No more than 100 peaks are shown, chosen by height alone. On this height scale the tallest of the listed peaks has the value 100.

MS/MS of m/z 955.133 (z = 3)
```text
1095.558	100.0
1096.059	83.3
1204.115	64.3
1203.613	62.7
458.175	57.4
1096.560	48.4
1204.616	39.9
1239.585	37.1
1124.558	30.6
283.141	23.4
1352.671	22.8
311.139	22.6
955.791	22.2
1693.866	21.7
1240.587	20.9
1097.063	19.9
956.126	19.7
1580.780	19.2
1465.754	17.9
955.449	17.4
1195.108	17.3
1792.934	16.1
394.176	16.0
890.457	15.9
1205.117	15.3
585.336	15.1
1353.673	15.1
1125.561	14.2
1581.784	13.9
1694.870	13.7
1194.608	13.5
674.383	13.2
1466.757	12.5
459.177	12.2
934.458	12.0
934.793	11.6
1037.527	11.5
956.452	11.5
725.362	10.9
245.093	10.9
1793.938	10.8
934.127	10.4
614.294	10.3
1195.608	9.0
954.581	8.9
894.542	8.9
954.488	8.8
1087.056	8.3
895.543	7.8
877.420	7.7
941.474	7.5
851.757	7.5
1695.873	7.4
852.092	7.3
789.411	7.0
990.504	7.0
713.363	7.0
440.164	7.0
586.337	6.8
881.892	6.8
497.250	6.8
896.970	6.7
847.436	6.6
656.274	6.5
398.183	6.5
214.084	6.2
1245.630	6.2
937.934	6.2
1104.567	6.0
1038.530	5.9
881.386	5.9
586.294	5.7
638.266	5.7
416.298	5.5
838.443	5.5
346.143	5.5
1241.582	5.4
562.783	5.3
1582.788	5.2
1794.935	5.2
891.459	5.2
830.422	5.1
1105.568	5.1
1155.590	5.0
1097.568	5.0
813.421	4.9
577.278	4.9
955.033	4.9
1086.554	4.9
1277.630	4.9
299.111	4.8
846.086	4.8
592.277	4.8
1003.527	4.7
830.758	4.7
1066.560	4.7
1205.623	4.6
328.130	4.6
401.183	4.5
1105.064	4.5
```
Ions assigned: a(2) 283.141 | b(2) 311.139 | int(M[Oxidation]PT-H2O) 328.130 | int(M[Oxidation]PT) 346.143 | b(3)-CH4SO 394.176 | int(PTW[Oxidation]) 401.183 | y(3) 416.298 | b(3)-H2O 440.164 | b(3) 458.175 | b(3) isotope 459.177 | y(9)++ 562.783 | b(5)-CH4SO 592.277 | int(PTW[Oxidation]NV) 614.294 | b(5)-H2O 638.266 | b(5) 656.274 | y(5) 674.383 | int(PTW[Oxidation]NVV) 713.363 | y(6) 789.411 | y(14)++ 847.436 | y(21)+++ 851.757 | y(21)+++ isotope 852.092 | y(7) 890.457 | y(7) isotope 891.459 | y(15)++ 896.970 | y(17)++ 1003.527 | y(8) 1037.527 | y(8) isotope 1038.530 | y(18)-H2O++ 1095.558 | y(18)-H2O++ isotope 1096.059 | y(18)-H2O++ 2nd isotope 1096.560 | y(18)-H2O++ 3rd isotope 1097.063 | y(18)++ 1104.567 | y(18)++ isotope 1105.064 | y(18)++ 2nd isotope 1105.568 | y(9) 1124.558 | y(9) isotope 1125.561 | y(20)-H2O++ 1194.608 | y(20)-H2O++ isotope 1195.108 | y(20)-H2O++ 2nd isotope 1195.608 | y(20)++ 1203.613 | y(20)++ isotope 1204.115 | y(20)++ 2nd isotope 1204.616 | y(20)++ 3rd isotope 1205.117 | y(10) 1239.585 | y(10) isotope 1240.587 | y(10) 2nd isotope 1241.582 | y(11) 1352.671 | y(11) isotope 1353.673 | y(12) 1465.754 | y(12) isotope 1466.757 | y(13) 1580.780 | y(13) isotope 1581.784 | y(13) 2nd isotope 1582.788 | y(14) 1693.866 | y(14) isotope 1694.870 | y(14) 2nd isotope 1695.873 | y(15) 1792.934 | y(15) isotope 1793.938 | y(15) 2nd isotope 1794.935
Peptide call: YFM[Oxidation]PTW[Oxidation]NVVLDLLDSFTDEELKR (confidence 90%)
Formula: C131H195N29O41S; Theoretical neutral mass: 2862.3786 Da; Backbone bonds with an ion: 16 of 22; Neutral mass: 2862.377 Da; Residues whose order the peaks leave open: Y1-F2, P4-T5, N7-V8, L21-R23

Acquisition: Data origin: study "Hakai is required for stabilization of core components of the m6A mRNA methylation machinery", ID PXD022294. In terms of species, the sample is from Drosophila melanogaster. Conditions of this sample: strain: S2R+; material: cells; genotype: control knockdown (lacZ dsRNA). Proteins were proteolysed with trypsin. The peptide ions were fragmented by HCD; the mass spectrometer was Q Exactive Plus.